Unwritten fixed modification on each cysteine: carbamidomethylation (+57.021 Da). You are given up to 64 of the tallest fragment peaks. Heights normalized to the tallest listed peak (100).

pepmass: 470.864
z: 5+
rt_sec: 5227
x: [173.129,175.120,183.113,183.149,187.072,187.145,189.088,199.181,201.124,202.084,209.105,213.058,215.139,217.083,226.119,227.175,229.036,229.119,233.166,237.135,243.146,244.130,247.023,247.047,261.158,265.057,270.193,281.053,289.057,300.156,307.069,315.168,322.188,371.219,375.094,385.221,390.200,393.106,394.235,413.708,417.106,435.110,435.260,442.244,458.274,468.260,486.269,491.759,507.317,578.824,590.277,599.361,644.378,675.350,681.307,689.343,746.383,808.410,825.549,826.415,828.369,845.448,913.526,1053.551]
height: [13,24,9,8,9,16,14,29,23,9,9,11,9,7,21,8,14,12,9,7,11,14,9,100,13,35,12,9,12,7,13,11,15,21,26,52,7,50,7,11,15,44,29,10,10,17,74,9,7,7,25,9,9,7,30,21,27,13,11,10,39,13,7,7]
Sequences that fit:
* RLDTLNSLKDALLAHVAEENK (very high, 99%)
Chemical formula: C101H172N30O34
Calculated monoisotopic mass: 2349.2652 Da
Explained intensity: 30%
Bonds covered: 11 of 20
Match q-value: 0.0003
Protein: Hemerythrin-like domain-containing protein (KsCSTR_33310, Q1Q4G9)
Matched peaks: [(243.146, "y2-H2O"), (244.130, "y2-NH3"), (261.158, "y2"), (270.193, "b2"), (300.156, "int(DAL)"), (315.168, "int(LNS)"), (322.188, "int(LAH)"), (385.221, "b3"), (390.200, "y3"), (413.708, "y7++"), (458.274, "a4"), (468.260, "b4-H2O"), (486.269, "b4"), (578.824, "b10++"), (590.277, "y5"), (599.361, "b5"), (689.343, "y6"), (808.410, "y7-H2O"), (826.415, "y7"), (913.526, "b8")]

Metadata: The study covers Candidatus Kuenenia stuttgartensis and Candidatus Brocadia sapporoensis. Recorded for this sample: material: enrichment culture biomass. Enzymatic digestion was performed using trypsin. Acquisition: HCD on Q Exactive.